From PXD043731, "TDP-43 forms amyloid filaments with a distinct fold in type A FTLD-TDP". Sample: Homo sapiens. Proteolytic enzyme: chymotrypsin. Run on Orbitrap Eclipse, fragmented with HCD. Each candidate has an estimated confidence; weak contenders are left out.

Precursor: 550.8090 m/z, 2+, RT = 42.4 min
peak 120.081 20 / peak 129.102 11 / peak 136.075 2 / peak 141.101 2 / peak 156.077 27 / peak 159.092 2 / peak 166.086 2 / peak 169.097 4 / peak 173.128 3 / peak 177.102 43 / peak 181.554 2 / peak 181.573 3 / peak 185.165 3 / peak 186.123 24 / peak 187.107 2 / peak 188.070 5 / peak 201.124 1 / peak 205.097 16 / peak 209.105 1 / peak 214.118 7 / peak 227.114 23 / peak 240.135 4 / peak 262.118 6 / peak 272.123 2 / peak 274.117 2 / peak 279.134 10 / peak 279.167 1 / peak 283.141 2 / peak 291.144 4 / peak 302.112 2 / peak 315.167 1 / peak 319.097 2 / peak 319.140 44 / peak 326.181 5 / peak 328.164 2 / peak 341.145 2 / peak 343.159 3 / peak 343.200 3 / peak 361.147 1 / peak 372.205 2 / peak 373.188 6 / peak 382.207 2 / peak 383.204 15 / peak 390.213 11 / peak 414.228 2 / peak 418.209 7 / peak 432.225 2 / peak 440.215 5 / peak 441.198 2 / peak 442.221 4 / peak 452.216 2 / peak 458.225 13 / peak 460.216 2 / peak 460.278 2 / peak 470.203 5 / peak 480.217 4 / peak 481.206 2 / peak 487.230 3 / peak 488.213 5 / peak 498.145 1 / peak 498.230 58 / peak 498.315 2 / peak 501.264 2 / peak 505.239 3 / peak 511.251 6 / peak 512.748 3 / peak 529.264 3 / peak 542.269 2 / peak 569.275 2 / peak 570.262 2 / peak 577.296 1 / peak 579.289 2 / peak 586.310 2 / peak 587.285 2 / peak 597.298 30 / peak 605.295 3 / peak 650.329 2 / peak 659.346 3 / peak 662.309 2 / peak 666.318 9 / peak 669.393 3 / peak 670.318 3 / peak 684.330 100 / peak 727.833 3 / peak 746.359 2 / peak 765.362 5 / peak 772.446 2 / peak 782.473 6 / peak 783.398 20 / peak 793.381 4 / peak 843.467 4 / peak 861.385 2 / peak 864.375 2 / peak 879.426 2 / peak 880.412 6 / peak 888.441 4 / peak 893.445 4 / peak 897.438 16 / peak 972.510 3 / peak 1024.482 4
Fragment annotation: y2 +HY 319.140, y3 +I 432.225, y6 +GAV 659.346, y7 +I 772.446, y8 +A 843.467, y9 +E 972.510, b7 669.393, b8 +I 782.473, b9^2 +H 460.278, b2-H2O 240.135, imm Y 136.075
Call: KEAIGAVIHY (0.90)
Modifications: none | Molecular formula: C51H81N13O14 | Taxon: Homo sapiens | Termini: one end was not made by the enzyme | Residues whose order the peaks leave open: G5-V7